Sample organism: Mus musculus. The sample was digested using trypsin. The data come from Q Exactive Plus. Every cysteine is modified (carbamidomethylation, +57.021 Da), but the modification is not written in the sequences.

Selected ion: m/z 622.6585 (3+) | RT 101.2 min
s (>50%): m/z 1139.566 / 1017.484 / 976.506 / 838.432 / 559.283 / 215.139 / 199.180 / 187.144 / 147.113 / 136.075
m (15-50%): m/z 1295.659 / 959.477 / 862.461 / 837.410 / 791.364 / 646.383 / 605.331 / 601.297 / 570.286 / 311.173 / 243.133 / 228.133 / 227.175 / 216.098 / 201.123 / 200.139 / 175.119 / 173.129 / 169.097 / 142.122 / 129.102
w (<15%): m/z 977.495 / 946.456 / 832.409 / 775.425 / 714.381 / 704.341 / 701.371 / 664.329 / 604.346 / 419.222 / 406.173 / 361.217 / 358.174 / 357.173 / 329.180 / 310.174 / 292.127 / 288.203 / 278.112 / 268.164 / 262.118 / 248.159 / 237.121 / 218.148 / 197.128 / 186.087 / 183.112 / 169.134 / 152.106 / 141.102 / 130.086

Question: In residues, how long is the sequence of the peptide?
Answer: It contains 16 residues.

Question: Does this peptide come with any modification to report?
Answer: No, there is none to report.

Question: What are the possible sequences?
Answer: LTNLEGVYNSETEKLR
Estimated confidence: secure

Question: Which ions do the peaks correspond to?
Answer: 175.119 y1, 288.203 y2, 646.383 y5, 775.425 y6, 862.461 y7, 976.506 y8, 1139.566 y9, 570.286 y9²⁺, 1295.659 y11, 215.139 b2, 329.180 b3, 200.139 y3-NH3²⁺, 959.477 y8-NH3, 704.341 y12-NH3²⁺, 197.128 b2-H2O, 311.173 b3-H2O, 837.410 b15-H2O²⁺, 187.144 a2, 357.173 internal-NLE, 136.075 imm. Y